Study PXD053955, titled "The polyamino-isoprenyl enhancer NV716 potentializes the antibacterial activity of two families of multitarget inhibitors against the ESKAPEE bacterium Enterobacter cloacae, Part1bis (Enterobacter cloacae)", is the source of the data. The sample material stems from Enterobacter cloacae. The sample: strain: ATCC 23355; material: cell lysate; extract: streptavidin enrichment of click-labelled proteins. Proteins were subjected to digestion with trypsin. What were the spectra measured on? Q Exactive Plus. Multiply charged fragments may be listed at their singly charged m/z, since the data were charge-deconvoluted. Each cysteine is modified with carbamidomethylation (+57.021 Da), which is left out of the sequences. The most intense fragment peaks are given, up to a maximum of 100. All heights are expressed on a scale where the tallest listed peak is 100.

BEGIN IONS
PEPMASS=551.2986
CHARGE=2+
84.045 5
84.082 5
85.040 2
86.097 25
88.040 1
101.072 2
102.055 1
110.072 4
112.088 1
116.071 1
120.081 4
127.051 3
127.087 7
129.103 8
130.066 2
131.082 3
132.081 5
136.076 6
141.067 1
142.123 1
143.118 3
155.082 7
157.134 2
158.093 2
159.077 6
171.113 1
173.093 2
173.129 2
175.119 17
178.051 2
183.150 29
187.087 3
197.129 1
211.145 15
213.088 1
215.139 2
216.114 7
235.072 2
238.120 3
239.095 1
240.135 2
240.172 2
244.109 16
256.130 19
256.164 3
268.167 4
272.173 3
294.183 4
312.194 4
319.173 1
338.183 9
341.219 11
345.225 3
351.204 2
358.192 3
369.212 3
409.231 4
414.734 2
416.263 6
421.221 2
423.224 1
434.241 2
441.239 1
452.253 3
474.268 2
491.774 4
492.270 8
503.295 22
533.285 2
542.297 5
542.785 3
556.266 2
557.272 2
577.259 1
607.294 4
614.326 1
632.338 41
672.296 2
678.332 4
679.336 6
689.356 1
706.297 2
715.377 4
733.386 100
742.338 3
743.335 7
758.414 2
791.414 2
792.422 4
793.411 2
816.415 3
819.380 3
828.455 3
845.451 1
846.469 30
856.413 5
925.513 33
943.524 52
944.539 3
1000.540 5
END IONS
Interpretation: TGPLTESAAVR - 0.99
Modifications: none
Molecular formula: C46H80N14O17
Calculated mass: 1100.5826 Da
Precursor error: +0.1 ppm
Bond coverage: 9 of 10
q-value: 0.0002
Protein match: Putative NAD(P)H nitroreductase (HWQ14_18470, A0A7H8ULE5)
Protein positions: 133-143
Taxon: Enterobacter cloacae
Precursor neutral mass: 1100.583 Da
Residues the ladder does not order: A9-V10
Ions assigned:
ion	m/z
E-H2O immonium	84.045
L/I immonium	86.097
E immonium	102.055
R-NH3 immonium	112.088
internal GP-CO	127.087
a2+	131.082
b2-H2O+	141.067
internal AV-CO	143.118
internal GP	155.082
y1-NH3+	158.093
b2+	159.077
internal AV	171.113
y1+	175.119
internal PL-CO	183.150
internal LT-H2O	197.129
internal PL	211.145
internal LT	215.139
b3-H2O+	238.120
b3+	256.130
internal GPL	268.167
internal PLT-H2O	294.183
internal PLT	312.194
a4+	341.219
y3+	345.225
b4-H2O+	351.204
y7-H2O++	358.192
b4+	369.212
y8-H2O++	414.734
y4+	416.263
internal PLTE	441.239
b5-H2O+	452.253
y10-H2O++	491.774
y5+	503.295
p-H2O++	542.297
p-NH3++	542.785
y6-H2O+	614.326
y6+	632.338
y7-H2O+	715.377
y7+	733.386
y8-H2O+	828.455
y8+	846.469
y9-H2O+	925.513
y9+	943.524
y10+	1000.540